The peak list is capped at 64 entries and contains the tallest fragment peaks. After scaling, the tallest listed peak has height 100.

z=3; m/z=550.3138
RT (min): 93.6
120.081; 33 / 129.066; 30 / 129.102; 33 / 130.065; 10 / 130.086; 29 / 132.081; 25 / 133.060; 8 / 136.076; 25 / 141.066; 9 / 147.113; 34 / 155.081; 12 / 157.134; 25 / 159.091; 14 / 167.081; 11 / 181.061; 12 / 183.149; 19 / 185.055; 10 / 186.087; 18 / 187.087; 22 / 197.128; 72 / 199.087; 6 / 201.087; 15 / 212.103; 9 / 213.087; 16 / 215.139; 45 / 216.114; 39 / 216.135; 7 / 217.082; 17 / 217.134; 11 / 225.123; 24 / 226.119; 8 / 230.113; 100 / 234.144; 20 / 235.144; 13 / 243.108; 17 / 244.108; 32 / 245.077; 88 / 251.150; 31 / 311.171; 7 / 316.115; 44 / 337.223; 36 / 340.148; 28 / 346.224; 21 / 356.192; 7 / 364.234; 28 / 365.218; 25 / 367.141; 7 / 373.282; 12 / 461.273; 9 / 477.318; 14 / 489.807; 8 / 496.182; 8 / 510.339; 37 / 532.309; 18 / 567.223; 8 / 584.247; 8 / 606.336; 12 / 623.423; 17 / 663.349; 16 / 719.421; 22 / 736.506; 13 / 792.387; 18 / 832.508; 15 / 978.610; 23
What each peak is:
- 147.11: y1
- 373.28: y3
- 510.34: y4
- 623.42: y5
- 736.51: y6
- 978.61: y9
- 489.81: y9²⁺
- 129.10: y1-H2O
- 130.09: y1-NH3
- 225.12: b2-H2O
- 340.15: b3-H2O
- 215.14: a2
Best match: EIDEALGGQLIHLIK
Probability: 0.90
Molecular formula: C74H125N19O23
Calculated monoisotopic mass: 1647.9196 Da
Matched intensity: 21%
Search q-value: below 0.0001
Protein match: Probable cytosol aminopeptidase (pepA, A0A0B6AI59)
Protein's organism: Priestia megaterium
Neutral mass: 1647.920 Da
Residues whose order the peaks leave open: E1-L6, G7-Q9
Likely also present: GWEAAASAIEMANLSK (3+, m/z 550.27): y2 234.14, b2 244.11, y4 461.27, y5 532.31, y6 663.35, y7 792.39

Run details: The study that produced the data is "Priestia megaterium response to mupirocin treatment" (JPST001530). The origin of the sample is Priestia megaterium NBRC 15308 = ATCC 14581. Sample conditions: strain: NBRC 15308 (ATCC 14581). Protein cleavage by trypsin. Tandem mass spectra were obtained on Q Exactive.